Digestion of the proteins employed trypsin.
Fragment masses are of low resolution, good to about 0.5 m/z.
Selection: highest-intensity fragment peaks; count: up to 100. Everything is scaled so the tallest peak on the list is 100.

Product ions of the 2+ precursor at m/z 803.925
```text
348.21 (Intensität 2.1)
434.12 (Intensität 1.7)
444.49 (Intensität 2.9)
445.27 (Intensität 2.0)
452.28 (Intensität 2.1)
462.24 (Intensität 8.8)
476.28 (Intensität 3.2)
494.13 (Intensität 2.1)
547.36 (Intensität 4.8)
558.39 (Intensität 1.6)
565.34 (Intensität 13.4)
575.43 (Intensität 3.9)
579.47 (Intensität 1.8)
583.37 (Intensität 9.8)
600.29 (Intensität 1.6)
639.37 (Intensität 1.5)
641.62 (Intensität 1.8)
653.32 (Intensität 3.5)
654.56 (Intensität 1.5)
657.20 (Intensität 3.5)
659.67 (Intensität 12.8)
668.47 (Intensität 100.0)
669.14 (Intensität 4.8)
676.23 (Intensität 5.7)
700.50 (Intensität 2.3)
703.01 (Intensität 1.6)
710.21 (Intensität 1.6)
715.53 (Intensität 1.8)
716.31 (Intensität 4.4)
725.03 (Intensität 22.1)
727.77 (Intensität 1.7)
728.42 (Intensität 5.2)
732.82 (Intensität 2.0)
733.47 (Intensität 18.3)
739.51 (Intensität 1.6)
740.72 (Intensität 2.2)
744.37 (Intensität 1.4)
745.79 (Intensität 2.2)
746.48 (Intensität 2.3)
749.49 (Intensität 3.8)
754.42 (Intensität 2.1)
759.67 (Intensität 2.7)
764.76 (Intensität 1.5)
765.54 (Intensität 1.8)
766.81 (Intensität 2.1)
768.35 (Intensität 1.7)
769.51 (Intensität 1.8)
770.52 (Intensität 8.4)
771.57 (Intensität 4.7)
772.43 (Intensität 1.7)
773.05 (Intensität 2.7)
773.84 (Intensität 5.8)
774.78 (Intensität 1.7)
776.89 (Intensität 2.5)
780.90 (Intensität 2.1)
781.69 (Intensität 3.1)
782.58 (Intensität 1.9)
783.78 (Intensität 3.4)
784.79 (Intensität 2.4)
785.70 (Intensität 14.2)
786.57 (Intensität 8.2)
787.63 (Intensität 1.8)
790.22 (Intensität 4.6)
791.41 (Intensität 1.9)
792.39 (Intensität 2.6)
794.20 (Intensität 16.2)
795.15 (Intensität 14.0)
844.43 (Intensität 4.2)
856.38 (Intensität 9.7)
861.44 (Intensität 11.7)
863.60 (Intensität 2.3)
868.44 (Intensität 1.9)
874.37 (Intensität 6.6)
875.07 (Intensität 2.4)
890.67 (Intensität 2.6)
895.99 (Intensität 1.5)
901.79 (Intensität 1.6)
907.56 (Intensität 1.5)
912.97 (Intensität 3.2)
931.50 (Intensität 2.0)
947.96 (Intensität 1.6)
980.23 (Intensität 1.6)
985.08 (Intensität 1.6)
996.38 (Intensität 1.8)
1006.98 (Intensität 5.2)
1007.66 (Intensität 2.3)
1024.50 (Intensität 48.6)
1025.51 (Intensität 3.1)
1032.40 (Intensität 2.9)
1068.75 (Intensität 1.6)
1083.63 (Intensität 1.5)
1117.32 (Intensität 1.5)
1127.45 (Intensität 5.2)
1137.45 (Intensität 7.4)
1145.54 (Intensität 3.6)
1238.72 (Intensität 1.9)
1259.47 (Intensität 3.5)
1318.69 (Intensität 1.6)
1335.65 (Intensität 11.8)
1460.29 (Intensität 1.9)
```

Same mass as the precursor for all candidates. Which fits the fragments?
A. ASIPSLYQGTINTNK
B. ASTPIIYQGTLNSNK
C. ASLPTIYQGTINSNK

C
For the b and y ions, the match counts are 9 for A, 18 for B and 21 for C.

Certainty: confident, 99%
Fragment assignments: 348.21 = y3; 452.28 = b5-H2O; 462.24 = y4; 565.34 = b6-H2O; 575.43 = y5; 583.37 = b6; 668.47 = y12²⁺; 676.23 = y6; 716.31 = y7-NH3; 725.03 = y13²⁺; 728.42 = b7-H2O; 733.47 = y7; 746.48 = b7; 844.43 = y8-NH3; 856.38 = b8-H2O; 861.44 = y8; 874.37 = b8; 1024.50 = y9; 1025.51 = y9 iso1; 1032.40 = b10; 1145.54 = b11; 1335.65 = y12